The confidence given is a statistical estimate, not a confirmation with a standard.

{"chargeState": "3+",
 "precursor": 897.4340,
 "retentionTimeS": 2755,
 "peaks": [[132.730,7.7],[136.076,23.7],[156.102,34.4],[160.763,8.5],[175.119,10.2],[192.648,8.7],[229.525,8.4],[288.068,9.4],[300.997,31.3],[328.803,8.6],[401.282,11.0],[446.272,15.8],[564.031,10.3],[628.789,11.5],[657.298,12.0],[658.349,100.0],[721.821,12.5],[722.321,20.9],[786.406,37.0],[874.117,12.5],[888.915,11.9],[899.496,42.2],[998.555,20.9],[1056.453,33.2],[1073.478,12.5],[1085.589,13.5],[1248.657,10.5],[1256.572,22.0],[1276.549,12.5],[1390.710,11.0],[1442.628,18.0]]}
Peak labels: 175.119: y1+ +R, 446.272: y4+ +GIT, 658.349: y6+ +PD, 786.406: y7+ +Q, 899.496: y8+ +L, 998.555: y9+ +V, 1085.589: y10+ +S, 1248.657: y11+ +Y, 1056.453: b11+, 1256.572: b12+ +K[+72.0211], 628.789: b12++, 657.298: b13++ +G, 1442.628: b14+ +E, 721.821: b14++, 136.076: imm. Y, 722.321: b14++ isotope
Sequences that fit:
1) SASESSHGDVVK[+72.0211]GEYSVLQPDGITR (toss-up)
Observed mass: 2689.280 Da

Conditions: Sample organism: Frankliniella sp. BIOUG14947-G11. Experimental condition: material: whole insect; extract: anti-lactyllysine immunoaffinity enrichment. Cleavage enzyme: trypsin. Measured on Q Exactive HF (HCD).